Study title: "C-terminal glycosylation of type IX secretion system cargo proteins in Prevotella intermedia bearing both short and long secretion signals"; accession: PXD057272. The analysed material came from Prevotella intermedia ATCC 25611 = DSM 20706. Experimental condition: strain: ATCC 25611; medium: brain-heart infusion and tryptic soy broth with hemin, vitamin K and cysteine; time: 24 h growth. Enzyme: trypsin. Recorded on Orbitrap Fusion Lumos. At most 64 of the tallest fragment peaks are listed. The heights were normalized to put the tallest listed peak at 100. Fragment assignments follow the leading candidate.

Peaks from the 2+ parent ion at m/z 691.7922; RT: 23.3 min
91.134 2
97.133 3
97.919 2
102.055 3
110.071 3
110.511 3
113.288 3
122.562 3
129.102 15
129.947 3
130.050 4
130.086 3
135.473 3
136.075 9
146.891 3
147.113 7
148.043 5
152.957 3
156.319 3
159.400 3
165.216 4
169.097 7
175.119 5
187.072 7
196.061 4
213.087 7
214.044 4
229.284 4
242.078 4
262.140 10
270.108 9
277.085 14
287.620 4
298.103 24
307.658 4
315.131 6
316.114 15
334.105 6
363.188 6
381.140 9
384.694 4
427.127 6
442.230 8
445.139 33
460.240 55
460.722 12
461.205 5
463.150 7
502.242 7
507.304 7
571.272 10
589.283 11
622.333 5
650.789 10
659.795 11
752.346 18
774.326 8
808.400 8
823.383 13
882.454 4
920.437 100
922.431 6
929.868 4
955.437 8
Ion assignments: 920.44 (y(8)); 460.24 (y(4)); 445.14 (b(4)-H2O); 298.10 (b(3)-H2O); 752.35 (y(6)); 316.11 (b(3)); 129.10 (y(1)-H2O); 277.09 (internal EM[Oxidation]); 823.38 (y(7)); 460.72 (y(8)^2); 659.80 (precursor-CH4SO^2); 589.28 (y(5)); 571.27 (y(5)-H2O); 262.14 (y(2)); 136.08 (immonium Y); 442.23 (y(4)-H2O); 147.11 (y(1)); 187.07 (b(2)); 169.10 (internal PA); 463.15 (b(4)); 334.11 (internal GEM[Oxidation]); 363.19 (y(3)); 461.21 (internal PAYE); 130.09 (y(1)-NH3); 102.06 (a(1))
Best match: EGEM[Oxidation]PAYEPTDK
P(correct): 99%
Formula: C58H87N13O24S; Calculated mass: 1381.5708 Da; Mass error: -0.7 ppm; Intensity explained: 69%; Backbone bonds with an ion: 10 of 11; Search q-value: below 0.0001; Protein: Isoleucine--tRNA ligase (ileS, A0AAD1BKA8); Residues: 304-315; Neutral mass: 1381.570 Da; Order not fixed by the main ion series: E1-G2